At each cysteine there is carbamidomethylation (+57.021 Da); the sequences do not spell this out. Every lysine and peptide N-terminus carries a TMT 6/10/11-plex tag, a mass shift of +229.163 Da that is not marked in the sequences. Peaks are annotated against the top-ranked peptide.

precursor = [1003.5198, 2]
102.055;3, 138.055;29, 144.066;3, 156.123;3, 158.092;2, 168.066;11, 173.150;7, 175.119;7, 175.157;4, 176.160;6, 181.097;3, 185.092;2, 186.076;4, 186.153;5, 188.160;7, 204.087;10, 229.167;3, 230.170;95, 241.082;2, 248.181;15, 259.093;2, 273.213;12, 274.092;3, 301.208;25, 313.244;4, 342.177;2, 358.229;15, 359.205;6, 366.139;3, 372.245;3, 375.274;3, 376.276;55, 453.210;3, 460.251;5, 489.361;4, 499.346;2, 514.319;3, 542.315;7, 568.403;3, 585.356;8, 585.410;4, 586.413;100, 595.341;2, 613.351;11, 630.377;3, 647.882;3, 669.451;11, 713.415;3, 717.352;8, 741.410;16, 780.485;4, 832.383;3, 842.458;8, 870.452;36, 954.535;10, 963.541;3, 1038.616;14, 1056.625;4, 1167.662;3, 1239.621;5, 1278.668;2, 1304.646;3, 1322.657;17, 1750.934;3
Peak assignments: 102.055 (imm(E)) | 185.092 (int PS) | 230.170 (cleaved tag) | 273.213 (a1) | 301.208 (b1) | 358.229 (b2) | 376.276 (y1) | 489.361 (y2) | 514.319 (a4) | 542.315 (b4) | 568.403 (y3-H2O) | 585.356 (a5) | 586.413 (y3) | 595.341 (b5-H2O) | 613.351 (b5) | 669.451 (y4-H3PO4) | 713.415 (a6) | 741.410 (b6) | 842.458 (a7) | 870.452 (b7) | 954.535 (precursor-H3PO4 2+) | 1038.616 (y8-H3PO4) | 1167.662 (y9-H3PO4) | 1239.621 (b11) | 1322.657 (b12-H3PO4)
Sequences that fit:
- AGPSAQEPGSQT[Phospho]PLK (prob. 98%)
Elemental formula: C78[13C]8H143N20[15N]2O30P; Backbone bonds with an ion: 10 of 14; Source protein: C-Jun-amino-terminal kinase-interacting protein 4 (SPAG9, O60271)

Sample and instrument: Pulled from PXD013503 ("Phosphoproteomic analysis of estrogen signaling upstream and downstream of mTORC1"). Sample origin: Homo sapiens. Recorded for this sample: strain: MCF-7; material: cells; mixed conditions: estrogen; estrogen plus rapamycin. Which instrument? Q Exactive.